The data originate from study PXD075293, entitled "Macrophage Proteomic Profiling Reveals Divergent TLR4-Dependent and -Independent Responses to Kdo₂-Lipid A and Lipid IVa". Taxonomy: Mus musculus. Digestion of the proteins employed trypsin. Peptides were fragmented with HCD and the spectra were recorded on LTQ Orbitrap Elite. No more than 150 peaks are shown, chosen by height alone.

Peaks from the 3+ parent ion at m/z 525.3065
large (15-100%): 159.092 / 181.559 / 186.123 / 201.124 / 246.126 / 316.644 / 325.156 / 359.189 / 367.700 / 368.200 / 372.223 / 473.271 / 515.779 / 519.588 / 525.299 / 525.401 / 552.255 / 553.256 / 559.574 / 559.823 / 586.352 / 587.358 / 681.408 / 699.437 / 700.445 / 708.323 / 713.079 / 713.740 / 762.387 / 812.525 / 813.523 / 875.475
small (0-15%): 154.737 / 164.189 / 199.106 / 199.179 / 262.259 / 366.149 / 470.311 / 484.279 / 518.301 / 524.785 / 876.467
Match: NVSHNPLLLLTPQK, very strong
Mods: none
Precursor mass error: -0.7 ppm
Source protein: Cytosolic phospholipase A2 (Pla2g4a, P47713)
Residues: 258-271
Protein's organism: Mus musculus
Precursor neutral mass: 1572.898 Da
Stretches of unproven order: N1-N5, P12-K14
Ions assigned: y3 (372.22), y4 (473.27), y5 (586.35), y6 (699.44), y7 (812.53), b5 (552.26), b6^2+ (325.16), b7 (762.39), b8 (875.48), b6-NH3^2+ (316.64), a2 (186.12), b5 isotope (553.26), y5 isotope (587.36), y6 isotope (700.45), y7 isotope (813.52)